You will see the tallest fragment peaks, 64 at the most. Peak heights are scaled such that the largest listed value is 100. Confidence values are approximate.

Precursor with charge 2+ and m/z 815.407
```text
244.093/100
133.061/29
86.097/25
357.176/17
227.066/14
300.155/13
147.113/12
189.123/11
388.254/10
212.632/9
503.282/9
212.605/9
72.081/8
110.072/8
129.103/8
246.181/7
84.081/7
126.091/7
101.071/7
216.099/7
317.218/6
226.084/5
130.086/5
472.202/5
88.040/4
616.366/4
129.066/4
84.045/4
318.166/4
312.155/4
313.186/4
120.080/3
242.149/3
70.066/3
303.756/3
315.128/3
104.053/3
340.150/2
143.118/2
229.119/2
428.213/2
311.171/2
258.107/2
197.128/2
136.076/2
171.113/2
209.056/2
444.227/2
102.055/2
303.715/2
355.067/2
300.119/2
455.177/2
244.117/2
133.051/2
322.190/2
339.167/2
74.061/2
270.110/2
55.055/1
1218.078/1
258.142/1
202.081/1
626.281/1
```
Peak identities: 147.113 = y1 +K, 246.181 = y2 +V, 317.218 = y3 +A, 388.254 = y4 +A, 503.282 = y5 +D, 616.366 = y6 +I, 244.093 = b2 +DQ, 357.176 = b3 +I, 472.202 = b4 +D, 129.103 = y1-H2O, 130.086 = y1-NH3, 226.084 = b2-H2O, 227.066 = b2-NH3, 339.167 = b3-H2O, 340.150 = b3-NH3, 455.177 = b4-NH3, 88.040 = a1, 216.099 = a2, 143.118 = internal-AV-CO, 171.113 = internal-AV, 229.119 = internal-ID, 242.149 = internal-QI, 258.107 = internal-DAA, 300.155 = internal-IDA, 315.128 = internal-DQA, 428.213 = internal-IDQA, 72.081 = imm(V), 74.061 = imm(T), 84.045 = imm(Q-NH3), 84.081 = imm(K-NH3), 86.097 = imm(L/I), 101.071 = imm(Q)
Proposed peptide: DQIDQANTQIDAAVK
Estimated probability: 99%
Runners-up: n/a
PTMs: none
Theoretical neutral mass: 1628.8006 Da
Bond coverage: 9 of 14
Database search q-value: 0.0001
Protein's organism: Fructobacillus tropaeoli
Neutral mass: 1628.799 Da
Stretches of unproven order: D1-Q2, Q5-Q9

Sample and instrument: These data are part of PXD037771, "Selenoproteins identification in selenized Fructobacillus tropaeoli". The sample comes from Fructobacillus tropaeoli. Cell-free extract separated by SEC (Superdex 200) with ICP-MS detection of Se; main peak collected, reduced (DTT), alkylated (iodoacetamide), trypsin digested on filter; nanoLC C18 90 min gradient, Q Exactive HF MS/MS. The sample: strain: CRL 2034; material: cell-free extract; medium: MRSf; time: 24 h growth; extract: size-exclusion chromatography selenium peak fraction, trypsin digest. Enzyme used for proteolysis: trypsin. Run on Q Exactive HF, fragmented with HCD.